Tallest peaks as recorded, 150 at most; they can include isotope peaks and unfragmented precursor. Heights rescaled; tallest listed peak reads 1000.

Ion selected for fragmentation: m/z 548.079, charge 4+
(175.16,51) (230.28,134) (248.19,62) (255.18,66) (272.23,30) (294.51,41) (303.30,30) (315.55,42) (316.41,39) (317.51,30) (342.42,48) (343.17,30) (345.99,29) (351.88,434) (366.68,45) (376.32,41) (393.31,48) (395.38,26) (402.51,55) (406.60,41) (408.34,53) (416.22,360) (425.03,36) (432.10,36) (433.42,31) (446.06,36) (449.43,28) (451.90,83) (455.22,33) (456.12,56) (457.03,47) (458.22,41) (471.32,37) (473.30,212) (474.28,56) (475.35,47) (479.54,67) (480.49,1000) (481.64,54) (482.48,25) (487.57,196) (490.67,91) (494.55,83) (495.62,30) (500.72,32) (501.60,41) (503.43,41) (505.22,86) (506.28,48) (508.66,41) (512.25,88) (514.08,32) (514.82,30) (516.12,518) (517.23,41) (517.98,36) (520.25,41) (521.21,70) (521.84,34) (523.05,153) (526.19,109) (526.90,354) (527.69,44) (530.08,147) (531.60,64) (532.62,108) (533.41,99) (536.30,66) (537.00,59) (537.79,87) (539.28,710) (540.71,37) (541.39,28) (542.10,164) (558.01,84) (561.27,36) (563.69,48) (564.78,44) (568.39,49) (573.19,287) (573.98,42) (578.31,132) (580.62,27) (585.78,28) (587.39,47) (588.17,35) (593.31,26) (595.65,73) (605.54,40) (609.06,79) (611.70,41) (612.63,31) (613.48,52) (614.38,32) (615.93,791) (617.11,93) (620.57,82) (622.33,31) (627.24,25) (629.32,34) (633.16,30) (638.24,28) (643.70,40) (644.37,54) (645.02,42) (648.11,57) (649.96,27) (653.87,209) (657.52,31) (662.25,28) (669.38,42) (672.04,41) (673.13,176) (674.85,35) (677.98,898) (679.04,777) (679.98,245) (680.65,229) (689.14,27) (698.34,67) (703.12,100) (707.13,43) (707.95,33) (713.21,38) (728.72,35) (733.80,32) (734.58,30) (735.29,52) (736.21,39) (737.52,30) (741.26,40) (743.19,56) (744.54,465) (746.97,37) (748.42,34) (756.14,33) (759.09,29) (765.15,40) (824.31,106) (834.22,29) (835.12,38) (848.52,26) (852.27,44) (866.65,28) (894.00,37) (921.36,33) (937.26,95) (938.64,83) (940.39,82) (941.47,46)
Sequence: [TMT6plex]-K[TMT6plex]DEAAAADEK[TMT6plex]PK[TMT6plex]
Posterior probability: 99%
Could also be: nothing close
Modified residues: a TMT 6/10/11-plex tag on the N-terminus, a TMT 6/10/11-plex tag on K1, a TMT 6/10/11-plex tag on K10 and a TMT 6/10/11-plex tag on K12
Formula: C85[13C]16H169N19[15N]4O29
Calculated monoisotopic mass: 2188.2875 Da
Bonds covered: 10 of 11
Source protein: Myb-like domain-containing protein (PAPYR_9068, A0ABQ8U989)
Protein positions: 660-671
Taxon: Paratrimastix pyriformis
Neutral mass: 2188.287 Da
Residues the ladder does not order: E3-A4
Fragment annotation:
- 351.88: b2^2
- 376.32: y1
- 416.22: b3^2 or y3^2
- 451.90: b4^2
- 473.30: y2
- 474.28: y2 13C
- 480.49: y4^2
- 487.57: b5^2
- 523.05: b6^2
- 537.79: y5^2
- 573.19: b10^3 or y6^2
- 587.39: b1
- 615.93: b8^2
- 680.65: b9^2
- 744.54: y10^2

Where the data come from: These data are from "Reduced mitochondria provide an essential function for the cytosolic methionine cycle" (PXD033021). The analysed material came from Paratrimastix pyriformis. Experimental condition: material: cells; tmt channels: differential centrifugation subcellular fractions (LOPIT). Proteins were cut into peptides with trypsin. Acquisition details: instrument Orbitrap Fusion, fragmentation CID. Fragment tolerance: 0.5 m/z.